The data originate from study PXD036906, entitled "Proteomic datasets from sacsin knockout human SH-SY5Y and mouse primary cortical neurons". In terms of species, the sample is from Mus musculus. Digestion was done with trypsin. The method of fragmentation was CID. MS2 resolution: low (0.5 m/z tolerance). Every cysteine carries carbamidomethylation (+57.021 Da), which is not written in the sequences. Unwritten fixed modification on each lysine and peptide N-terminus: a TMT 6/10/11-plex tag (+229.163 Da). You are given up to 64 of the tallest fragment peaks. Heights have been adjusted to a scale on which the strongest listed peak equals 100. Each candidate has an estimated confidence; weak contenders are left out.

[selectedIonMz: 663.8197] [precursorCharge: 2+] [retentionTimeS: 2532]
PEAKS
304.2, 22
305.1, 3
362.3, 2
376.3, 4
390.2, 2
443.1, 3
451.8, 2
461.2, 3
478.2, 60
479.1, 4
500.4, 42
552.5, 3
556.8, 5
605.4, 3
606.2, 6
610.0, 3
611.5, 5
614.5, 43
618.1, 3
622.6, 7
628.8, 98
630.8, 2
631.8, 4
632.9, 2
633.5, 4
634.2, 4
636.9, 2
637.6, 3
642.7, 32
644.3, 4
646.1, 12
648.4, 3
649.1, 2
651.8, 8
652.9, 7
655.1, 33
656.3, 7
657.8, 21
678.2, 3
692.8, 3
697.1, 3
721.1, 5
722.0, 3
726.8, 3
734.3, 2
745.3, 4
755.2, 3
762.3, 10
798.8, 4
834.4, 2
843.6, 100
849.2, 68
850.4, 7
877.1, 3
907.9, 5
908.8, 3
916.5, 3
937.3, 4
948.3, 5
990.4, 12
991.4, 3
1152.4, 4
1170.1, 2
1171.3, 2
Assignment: CSEQDVGFR
Match probability: 99%
Theoretical neutral mass: 1325.6237 Da
Cleavages seen: 6 of 8
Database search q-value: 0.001
From protein: N-acetylaspartylglutamate synthase A (Rimkla, Q6PFX8)
Organism: Mus musculus
Neutral mass: 1325.625 Da
Fragment assignments:
304.2 y2-H2O
390.2 b1
461.2 y4-NH3
478.2 y4
479.1 y4 iso1
606.2 b3
655.1 p-H2O++
734.3 b4
849.2 b5
937.3 y8
948.3 b6
1152.4 b8